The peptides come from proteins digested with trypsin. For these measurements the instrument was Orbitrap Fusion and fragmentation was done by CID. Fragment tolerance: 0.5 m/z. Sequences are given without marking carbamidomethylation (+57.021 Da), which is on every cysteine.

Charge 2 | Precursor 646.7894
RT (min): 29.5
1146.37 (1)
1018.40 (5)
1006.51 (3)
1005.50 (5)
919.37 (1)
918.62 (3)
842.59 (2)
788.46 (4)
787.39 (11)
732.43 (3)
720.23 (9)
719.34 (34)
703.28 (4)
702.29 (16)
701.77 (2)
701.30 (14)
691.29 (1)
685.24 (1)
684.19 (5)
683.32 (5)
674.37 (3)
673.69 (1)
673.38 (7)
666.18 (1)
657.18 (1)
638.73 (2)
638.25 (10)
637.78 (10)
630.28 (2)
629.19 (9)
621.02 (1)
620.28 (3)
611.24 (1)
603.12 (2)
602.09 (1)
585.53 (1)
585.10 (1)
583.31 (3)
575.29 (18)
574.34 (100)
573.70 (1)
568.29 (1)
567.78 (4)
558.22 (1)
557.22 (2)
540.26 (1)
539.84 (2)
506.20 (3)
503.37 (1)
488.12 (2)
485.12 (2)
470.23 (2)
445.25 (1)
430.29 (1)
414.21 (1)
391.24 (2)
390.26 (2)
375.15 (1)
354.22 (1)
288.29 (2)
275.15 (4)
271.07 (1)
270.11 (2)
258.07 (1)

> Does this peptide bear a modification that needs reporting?
No.

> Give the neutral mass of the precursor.
Using (m/z − 1.00728) × 2, the mass is 1291.564 Da.

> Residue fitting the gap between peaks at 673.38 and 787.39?
The gap amounts to 114.01; the matching residue is asparagine (N) at residue mass 114.04.

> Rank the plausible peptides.
ASESMNVPSDQK
Match probability: 99%
Next best: none

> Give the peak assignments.
275.15 -> y2, 488.12 -> b5-18, 506.20 -> b5, 567.78 -> y10(2+), 574.34 -> y5, 575.29 -> y5 13C, 620.28 -> b6, 637.78 -> parent-18(2+), 673.38 -> y6, 701.30 -> b7-18, 702.29 -> b7-17, 703.28 -> b7-17 13C, 719.34 -> b7, 720.23 -> b7 13C, 787.39 -> y7, 1005.50 -> y9, 1006.51 -> y9 13C, 1018.40 -> b10

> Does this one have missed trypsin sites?
Zero.

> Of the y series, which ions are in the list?
y2, y5, y6, y7, y9 and y10.

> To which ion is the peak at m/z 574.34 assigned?
What appears at m/z 574.34 is y5, namely the last 5 residues (PSDQK), charge 1+.

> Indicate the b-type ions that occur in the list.
b5, b6, b7 and b10.